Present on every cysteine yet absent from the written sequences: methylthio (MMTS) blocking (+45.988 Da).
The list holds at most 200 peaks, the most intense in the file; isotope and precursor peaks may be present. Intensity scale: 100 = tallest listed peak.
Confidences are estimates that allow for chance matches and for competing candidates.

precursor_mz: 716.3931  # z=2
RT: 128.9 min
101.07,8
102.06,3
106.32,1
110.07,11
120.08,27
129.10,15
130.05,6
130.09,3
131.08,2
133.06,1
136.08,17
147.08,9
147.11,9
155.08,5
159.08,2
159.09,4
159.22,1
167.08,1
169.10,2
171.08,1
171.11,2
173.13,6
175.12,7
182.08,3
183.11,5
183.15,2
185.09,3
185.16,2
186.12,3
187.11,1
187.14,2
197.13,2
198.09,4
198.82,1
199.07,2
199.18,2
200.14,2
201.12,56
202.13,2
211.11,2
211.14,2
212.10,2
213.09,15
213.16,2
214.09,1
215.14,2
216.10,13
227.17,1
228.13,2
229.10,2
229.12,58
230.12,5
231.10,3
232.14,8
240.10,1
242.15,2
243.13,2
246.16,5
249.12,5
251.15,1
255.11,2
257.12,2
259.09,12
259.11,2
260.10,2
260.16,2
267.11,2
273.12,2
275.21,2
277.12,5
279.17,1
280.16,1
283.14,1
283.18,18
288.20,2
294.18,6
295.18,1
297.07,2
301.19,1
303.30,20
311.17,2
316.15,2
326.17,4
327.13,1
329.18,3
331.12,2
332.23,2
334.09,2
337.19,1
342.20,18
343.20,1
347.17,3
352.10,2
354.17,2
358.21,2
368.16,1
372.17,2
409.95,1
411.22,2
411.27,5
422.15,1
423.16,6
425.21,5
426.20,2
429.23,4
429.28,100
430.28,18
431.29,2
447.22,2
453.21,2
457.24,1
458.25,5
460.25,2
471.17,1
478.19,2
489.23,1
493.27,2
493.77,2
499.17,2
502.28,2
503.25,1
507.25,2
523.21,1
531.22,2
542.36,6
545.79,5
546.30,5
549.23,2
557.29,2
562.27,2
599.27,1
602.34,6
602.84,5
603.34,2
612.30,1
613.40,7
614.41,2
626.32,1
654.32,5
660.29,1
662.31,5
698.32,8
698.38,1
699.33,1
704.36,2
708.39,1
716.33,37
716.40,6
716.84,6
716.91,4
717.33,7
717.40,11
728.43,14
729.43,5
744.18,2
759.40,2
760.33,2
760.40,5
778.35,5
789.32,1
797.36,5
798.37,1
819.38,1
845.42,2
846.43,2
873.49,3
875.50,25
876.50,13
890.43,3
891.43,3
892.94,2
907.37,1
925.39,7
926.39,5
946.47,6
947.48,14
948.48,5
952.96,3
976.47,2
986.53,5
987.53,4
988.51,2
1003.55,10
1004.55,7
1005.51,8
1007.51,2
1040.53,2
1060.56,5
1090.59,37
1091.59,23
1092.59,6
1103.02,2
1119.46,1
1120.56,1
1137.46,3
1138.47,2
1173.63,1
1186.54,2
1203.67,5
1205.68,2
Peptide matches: {"DLLSQFDAIPGKK": "99%"}
PTMs: none | Formula: C65H106N16O20 | Theoretical neutral mass: 1430.7769 Da | Explained intensity: 55% | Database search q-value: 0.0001 | Protein: MORC family CW-type zinc finger protein 4 (Morc4, Q8BMD7) | Taxon: Mus musculus | Measured neutral mass: 1430.772 Da | Residues whose order the peaks leave open: D1-L2
Peak labels:
101.07	Q immonium
120.08	F immonium
129.10	y(1)-H2O
130.09	y(1)-NH3
147.11	y(1)
155.08	int PG
183.15	int IP-CO
186.12	int GK
198.09	int SQ-H2O
199.18	int LL-CO
201.12	a(2)
202.13	a(2) 13C
211.11	b(2)-H2O
211.14	int IP
216.10	int SQ
227.17	int LL
229.12	b(2)
230.12	b(2) 13C
275.21	y(2)
283.18	int PGK
311.17	int LSQ-H2O
329.18	int LSQ
332.23	y(3)
342.20	b(3)
343.20	b(3) 13C
411.22	b(4)-H2O
411.27	y(4)-H2O
429.23	b(4)
429.28	y(4)
430.28	y(4) 13C
431.29	y(4) 13C2
447.22	int FDAI
478.19	int SQFD
493.27	y(9)-H2O++
502.28	y(9)++
542.36	y(5)
545.79	y(10)++
546.30	y(10)++ 13C
557.29	b(5)
602.34	y(11)++
602.84	y(11)++ 13C
603.34	y(11)++ 13C2
613.40	y(6)
614.41	y(6) 13C
704.36	b(6)
728.43	y(7)
729.43	y(7) 13C
819.38	b(7)
875.50	y(8)
876.50	y(8) 13C
890.43	b(8)
891.43	b(8) 13C
986.53	y(9)-NH3
987.53	y(9)-NH3 13C
1003.55	y(9)
1004.55	y(9) 13C
1090.59	y(10)
1091.59	y(10) 13C
1092.59	y(10) 13C2
1203.67	y(11)

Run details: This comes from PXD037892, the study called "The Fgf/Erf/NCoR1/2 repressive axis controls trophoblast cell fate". Sampled organism(s): Mus musculus. Sample conditions: strain: TSGFP trophoblast stem cell line; material: trophoblast stem cells; genotype: Tbl1x-3xFlag overexpression; treatment: PD0325901; dose: 3 µM; extract: anti-FLAG co-immunoprecipitation of nuclear extract, on-bead digest; method: Q Exactive HF. Protease: trypsin. Peptides were fragmented with HCD.